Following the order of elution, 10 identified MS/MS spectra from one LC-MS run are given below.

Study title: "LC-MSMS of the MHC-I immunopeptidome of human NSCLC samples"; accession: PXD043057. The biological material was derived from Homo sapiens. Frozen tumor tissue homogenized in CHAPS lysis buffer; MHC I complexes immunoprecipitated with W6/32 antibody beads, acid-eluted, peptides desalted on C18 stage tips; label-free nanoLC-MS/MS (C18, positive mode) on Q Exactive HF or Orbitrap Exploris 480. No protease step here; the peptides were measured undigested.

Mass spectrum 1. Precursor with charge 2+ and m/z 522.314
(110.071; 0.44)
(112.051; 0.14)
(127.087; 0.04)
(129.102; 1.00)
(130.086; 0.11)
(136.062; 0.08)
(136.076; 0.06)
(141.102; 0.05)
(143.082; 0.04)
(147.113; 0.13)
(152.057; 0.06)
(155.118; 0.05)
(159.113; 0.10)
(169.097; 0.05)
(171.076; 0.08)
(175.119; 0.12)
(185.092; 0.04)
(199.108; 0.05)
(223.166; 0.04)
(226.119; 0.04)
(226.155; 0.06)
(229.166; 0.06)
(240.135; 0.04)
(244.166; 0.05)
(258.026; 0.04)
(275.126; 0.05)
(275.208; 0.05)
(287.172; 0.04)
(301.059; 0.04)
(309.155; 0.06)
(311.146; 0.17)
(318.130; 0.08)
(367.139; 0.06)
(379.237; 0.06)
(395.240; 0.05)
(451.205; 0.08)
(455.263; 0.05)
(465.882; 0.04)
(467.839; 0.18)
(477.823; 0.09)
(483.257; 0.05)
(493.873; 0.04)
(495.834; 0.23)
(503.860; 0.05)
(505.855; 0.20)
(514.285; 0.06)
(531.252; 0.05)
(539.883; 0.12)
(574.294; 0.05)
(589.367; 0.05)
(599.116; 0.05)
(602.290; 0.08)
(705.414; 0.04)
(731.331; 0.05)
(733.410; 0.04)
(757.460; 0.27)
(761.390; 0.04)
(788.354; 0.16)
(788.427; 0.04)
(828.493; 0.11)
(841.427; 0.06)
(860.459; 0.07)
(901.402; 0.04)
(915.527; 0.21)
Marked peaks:
147.113	y1+
275.208	y2+
589.367	y6+
757.460	y8+
379.237	y8++
828.493	y9+
915.527	y10+
287.172	b3+
455.263	b5+
129.102	y1-H2O+
130.086	y1-NH3+
199.108	b2-NH3+
Plausible peptides:
1. KSAPATGGVKK: firm, 99%
Mods: none
Intensity explained: 34%

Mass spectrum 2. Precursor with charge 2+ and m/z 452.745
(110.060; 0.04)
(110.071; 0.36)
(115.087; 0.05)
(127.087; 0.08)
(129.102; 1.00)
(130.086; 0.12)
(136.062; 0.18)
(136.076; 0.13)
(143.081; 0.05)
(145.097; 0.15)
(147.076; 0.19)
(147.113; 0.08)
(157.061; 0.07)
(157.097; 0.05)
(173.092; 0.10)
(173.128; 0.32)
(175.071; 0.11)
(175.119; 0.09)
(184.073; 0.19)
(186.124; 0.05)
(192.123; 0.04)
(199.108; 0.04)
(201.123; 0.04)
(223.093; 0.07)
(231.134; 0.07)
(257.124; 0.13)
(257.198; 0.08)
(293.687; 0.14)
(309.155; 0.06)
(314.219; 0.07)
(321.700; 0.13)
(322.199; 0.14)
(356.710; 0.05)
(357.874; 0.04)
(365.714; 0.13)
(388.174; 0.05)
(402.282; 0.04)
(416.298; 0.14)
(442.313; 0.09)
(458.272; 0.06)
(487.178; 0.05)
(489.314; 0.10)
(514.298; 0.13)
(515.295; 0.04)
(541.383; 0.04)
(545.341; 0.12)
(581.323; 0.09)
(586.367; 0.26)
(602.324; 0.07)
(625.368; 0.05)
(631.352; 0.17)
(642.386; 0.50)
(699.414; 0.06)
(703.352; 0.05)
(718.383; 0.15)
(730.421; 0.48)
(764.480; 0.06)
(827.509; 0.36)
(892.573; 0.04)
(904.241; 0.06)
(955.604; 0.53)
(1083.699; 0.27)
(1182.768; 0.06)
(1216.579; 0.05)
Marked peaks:
147.113	y1+
402.282	y3+
489.314	y4+
586.367	y5+
293.687	y5++
322.199	y6++
730.421	y7+
365.714	y7++
175.071	b2+
129.102	y1-H2O+
130.086	y1-NH3+
356.710	y7-H2O++
157.061	b2-H2O+
147.076	a2+
Plausible peptides:
1. SSSGPSVRK: firm, 99%
Mods: none
Intensity explained: 33%
Further peaks fit a co-eluting peptide: ATVKKGKPELRK, 3+, precursor 452.29. Ions: b2+ 173.092, y3+ 416.298, y4+ 545.341, y7+ 827.509, y8+ 955.604, y9+ 1083.699, y10+ 1182.768

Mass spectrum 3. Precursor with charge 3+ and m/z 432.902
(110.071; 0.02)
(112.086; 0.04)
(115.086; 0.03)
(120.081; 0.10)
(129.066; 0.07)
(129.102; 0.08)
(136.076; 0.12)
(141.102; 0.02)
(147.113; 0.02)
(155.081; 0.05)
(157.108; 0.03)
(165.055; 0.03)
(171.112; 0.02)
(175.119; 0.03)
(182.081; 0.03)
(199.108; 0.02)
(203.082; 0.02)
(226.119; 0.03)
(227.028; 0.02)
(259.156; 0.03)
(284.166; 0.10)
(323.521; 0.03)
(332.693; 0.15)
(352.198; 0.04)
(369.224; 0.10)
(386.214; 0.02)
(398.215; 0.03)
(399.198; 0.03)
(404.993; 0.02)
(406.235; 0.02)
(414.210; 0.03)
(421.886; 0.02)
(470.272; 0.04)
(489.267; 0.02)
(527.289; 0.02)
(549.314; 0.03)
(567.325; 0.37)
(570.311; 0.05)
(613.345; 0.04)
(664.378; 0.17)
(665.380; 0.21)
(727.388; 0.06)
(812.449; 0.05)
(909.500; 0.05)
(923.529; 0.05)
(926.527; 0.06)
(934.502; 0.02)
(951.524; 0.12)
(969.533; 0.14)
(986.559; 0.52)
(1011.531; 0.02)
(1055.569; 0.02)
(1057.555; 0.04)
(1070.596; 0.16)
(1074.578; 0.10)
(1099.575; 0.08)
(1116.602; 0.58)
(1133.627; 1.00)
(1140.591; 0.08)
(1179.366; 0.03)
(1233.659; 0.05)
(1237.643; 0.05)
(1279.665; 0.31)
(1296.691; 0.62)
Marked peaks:
182.081	y1+
613.345	y4+
727.388	y5+
1140.591	y8+
414.210	b3+
570.311	b4+
812.449	b6+
398.215	b6-NH3++
951.524	b7-NH3+
386.214	a3+
1296.691	precursor+
112.086	imm. R-NH3
120.081	imm. F
136.076	imm. Y
Plausible peptides:
1. RQERNKRFY: good, 90%
Mods: none
Intensity explained: 21%
Further peaks fit a co-eluting peptide: GAAPPTPPR, 2+, precursor 432.24. Ions: b2+ 129.066, y1+ 175.119, y3+ 369.224, y4+ 470.272, y5+ 567.325, y6+ 664.378

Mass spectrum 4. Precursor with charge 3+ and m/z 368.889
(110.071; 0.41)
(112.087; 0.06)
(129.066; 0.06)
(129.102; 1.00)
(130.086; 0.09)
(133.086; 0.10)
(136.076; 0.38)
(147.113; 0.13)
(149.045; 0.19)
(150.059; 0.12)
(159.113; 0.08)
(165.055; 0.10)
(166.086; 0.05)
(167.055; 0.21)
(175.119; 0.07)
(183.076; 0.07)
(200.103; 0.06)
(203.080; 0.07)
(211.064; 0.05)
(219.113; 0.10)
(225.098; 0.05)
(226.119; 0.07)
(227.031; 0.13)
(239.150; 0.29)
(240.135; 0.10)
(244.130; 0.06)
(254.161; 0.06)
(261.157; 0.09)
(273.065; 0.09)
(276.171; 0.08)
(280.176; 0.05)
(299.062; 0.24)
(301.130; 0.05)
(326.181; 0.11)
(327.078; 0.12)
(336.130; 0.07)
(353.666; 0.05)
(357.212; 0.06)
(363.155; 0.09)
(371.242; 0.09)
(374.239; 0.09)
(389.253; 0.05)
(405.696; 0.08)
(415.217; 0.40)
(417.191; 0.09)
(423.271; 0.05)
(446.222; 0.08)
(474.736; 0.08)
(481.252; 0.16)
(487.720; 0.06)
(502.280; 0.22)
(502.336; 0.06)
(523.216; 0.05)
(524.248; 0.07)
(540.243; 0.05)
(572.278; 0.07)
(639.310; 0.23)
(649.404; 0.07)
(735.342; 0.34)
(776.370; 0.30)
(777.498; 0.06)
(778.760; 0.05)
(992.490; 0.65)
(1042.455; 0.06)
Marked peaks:
147.113	y1+
261.157	y2+
374.239	y3+
502.336	y4+
649.404	y5+
777.498	y6+
389.253	y6++
200.103	b2+
129.102	y1-H2O+
130.086	y1-NH3+
244.130	y2-NH3+
357.212	y3-NH3+
183.076	b2-NH3+
Plausible peptides:
1. AQQKFKINK: good, 90%
Mods: none
Intensity explained: 21%

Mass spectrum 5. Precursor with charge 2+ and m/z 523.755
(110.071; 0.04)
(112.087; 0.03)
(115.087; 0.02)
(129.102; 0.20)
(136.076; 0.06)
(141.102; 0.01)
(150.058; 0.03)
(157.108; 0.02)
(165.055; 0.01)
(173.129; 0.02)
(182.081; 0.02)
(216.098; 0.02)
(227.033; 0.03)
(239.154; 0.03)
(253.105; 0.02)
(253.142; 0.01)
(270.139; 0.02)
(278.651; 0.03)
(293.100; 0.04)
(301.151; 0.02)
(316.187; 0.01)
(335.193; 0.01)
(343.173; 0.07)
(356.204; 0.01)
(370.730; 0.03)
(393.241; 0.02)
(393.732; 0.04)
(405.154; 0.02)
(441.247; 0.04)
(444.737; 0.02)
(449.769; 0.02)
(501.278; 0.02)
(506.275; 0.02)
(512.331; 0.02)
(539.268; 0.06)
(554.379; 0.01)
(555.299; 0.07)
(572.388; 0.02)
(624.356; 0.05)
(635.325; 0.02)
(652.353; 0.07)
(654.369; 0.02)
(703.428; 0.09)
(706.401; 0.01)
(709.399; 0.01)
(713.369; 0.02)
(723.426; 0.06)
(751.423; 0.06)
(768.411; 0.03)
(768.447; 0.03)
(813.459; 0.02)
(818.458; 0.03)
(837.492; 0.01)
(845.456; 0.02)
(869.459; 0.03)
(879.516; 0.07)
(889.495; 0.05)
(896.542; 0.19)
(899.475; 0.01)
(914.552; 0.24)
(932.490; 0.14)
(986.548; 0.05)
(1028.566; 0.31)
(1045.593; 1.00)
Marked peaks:
150.058	y1+
356.204	b3+
654.369	b6+
768.411	b7+
112.087	imm. R-NH3
Plausible peptides:
1. AQRAINNEM: good, 90%
Mods: none
Intensity explained: 3%

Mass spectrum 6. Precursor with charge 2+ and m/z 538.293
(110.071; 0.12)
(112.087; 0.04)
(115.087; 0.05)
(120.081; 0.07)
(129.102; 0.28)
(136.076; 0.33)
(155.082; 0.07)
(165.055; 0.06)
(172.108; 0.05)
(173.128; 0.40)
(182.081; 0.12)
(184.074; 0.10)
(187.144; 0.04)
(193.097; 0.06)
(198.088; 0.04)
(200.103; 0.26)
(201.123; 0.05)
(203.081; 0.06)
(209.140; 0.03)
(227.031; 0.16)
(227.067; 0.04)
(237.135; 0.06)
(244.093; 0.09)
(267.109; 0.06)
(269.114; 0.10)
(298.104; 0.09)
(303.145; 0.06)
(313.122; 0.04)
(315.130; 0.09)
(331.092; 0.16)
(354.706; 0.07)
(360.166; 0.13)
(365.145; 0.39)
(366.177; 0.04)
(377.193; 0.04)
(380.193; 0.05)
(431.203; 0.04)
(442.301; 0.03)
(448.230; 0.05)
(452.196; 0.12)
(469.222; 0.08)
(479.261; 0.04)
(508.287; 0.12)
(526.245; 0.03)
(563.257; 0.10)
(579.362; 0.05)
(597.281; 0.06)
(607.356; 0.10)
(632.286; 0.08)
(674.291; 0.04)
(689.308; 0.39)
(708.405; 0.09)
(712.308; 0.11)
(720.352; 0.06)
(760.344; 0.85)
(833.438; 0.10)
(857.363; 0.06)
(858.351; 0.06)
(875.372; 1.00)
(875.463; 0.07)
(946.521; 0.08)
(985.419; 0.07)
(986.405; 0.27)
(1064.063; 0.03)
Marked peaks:
182.081	y1+
269.114	y2+
875.463	y7+
201.123	b2+
442.301	b4+
708.405	b6+
354.706	b6++
479.261	y8-NH3++
173.128	a2+
110.071	imm. H
136.076	imm. Y
Plausible peptides:
1. TVKIEHVSY: firm, 98%
Mods: none
Intensity explained: 18%
Further peaks fit a co-eluting peptide: AQDAGYRMY, 2+, precursor 537.74. Ions: b2+ 200.103, y2+ 313.122, b3+ 315.130, y3+ 469.222, y4+ 632.286, y5+ 689.308, y6+ 760.344, y7+ 875.372

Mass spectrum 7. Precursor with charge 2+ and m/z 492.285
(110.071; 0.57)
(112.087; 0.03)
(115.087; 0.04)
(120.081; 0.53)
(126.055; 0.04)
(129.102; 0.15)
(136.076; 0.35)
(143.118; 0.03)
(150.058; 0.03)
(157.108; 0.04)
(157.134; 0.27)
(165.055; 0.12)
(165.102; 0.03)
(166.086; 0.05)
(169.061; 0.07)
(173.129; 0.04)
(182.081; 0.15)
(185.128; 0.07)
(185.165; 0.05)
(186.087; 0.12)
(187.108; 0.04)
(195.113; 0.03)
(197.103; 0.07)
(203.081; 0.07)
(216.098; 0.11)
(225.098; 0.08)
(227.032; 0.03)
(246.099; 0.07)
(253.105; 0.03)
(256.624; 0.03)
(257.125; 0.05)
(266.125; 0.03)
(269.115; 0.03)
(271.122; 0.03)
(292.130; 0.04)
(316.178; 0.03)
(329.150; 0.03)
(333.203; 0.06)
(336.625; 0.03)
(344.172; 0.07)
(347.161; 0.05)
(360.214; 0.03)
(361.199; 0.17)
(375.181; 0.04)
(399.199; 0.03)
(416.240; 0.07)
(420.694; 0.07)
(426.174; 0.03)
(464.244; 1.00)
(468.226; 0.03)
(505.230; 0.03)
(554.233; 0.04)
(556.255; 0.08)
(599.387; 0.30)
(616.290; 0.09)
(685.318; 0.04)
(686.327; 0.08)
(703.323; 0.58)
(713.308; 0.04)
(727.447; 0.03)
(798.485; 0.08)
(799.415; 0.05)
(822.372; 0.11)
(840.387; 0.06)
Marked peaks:
599.387	y5+
727.447	y6+
798.485	y7+
186.087	b2+
257.125	b3+
169.061	b2-NH3+
112.087	imm. R-NH3
Plausible peptides:
1. GQAQPLRTL: good, 85%
Mods: none
Intensity explained: 10%

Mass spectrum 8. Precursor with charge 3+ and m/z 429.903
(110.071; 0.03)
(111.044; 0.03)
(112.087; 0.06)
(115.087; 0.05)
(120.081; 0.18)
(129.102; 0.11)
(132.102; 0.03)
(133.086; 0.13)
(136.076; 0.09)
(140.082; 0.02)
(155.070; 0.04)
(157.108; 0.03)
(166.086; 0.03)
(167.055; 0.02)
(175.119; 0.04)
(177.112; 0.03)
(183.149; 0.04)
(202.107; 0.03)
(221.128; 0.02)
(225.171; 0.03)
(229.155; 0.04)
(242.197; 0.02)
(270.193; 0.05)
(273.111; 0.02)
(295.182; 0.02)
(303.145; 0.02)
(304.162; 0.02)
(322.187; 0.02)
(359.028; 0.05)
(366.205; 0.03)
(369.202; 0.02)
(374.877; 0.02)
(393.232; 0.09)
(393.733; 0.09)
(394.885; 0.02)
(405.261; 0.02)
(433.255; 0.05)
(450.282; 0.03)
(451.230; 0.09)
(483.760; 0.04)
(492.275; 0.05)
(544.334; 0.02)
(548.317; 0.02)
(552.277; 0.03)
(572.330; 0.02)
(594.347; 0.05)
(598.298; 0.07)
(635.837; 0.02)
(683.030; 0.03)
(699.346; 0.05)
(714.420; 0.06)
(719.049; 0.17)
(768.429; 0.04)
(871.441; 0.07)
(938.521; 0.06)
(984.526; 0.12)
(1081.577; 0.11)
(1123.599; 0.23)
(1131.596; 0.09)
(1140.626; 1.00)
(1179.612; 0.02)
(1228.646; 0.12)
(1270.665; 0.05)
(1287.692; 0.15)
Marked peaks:
166.086	y1+
322.187	y2+
451.230	y3+
598.298	y4+
699.346	y5+
1131.596	y8+
270.193	b2+
433.255	b3+
295.182	b4++
483.760	b7++
572.330	b4-NH3+
242.197	a2+
405.261	a3+
1287.692	precursor+
112.087	imm. R-NH3
120.081	imm. F
136.076	imm. Y
Plausible peptides:
1. RLYRTFERF: firm, 99%
Mods: none
Intensity explained: 24%

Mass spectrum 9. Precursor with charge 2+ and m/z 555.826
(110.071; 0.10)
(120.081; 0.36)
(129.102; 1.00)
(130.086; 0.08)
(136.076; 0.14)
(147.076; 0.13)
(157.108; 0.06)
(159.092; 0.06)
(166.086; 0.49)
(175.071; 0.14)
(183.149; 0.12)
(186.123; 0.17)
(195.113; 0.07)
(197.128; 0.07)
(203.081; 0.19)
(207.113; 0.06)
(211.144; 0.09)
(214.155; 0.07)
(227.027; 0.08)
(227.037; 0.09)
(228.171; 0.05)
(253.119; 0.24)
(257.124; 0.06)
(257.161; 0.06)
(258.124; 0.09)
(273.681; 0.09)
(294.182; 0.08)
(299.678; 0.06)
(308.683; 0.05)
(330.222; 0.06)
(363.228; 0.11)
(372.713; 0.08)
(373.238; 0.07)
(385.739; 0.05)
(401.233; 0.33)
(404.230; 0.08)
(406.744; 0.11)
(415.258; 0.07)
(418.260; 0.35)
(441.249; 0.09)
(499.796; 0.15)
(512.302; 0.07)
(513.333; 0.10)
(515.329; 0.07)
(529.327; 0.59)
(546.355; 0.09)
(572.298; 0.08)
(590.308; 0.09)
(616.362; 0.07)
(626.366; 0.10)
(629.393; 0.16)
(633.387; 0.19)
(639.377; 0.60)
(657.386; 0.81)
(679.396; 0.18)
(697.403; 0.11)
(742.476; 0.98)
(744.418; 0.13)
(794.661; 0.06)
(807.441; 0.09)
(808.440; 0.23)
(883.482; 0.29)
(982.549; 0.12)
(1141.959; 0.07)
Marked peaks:
294.182	y2+
441.249	y3+
626.366	y5+
697.403	y6+
883.482	y7+
982.549	y8+
228.171	b2+
129.102	y1-H2O+
130.086	y1-NH3+
211.144	b2-NH3+
120.081	imm. F
159.092	imm. W
Plausible peptides:
1. KVWAGKFFK: good, 90%
Mods: none
Intensity explained: 22%

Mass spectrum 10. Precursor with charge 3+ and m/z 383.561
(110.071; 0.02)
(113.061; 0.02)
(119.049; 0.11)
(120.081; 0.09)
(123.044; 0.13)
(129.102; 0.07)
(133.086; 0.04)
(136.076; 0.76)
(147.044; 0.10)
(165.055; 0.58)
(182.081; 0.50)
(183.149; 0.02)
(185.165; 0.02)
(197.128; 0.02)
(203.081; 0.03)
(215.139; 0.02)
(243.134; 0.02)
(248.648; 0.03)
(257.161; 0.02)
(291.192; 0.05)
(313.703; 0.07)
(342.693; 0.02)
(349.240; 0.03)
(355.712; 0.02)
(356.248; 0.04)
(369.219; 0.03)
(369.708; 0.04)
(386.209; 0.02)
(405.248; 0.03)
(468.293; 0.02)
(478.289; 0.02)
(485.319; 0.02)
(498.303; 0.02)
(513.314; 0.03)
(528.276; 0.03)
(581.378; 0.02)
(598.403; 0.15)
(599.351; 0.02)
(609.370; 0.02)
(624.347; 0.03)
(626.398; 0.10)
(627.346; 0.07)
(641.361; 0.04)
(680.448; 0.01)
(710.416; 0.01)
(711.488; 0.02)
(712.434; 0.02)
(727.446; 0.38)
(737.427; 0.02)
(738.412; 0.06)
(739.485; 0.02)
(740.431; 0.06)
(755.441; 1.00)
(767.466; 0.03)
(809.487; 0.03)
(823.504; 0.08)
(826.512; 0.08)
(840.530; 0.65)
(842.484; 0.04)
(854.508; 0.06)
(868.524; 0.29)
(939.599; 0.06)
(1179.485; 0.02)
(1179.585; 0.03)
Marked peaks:
182.081	y1+
513.314	b4+
257.161	b4++
626.398	b5+
313.703	b5++
755.441	b6+
868.524	b7+
248.648	b4-NH3++
609.370	b5-NH3+
737.427	b6-H2O+
738.412	b6-NH3+
369.219	b6-H2O++
369.708	b6-NH3++
485.319	a4+
598.403	a5+
727.446	a6+
840.530	a7+
215.139	int(EL-CO)
243.134	int(EL)
498.303	int(VREL)
528.276	int(RELE)
136.076	imm. Y
Plausible peptides:
1. KVRELELVY: firm, 99%
Mods: none
Intensity explained: 65%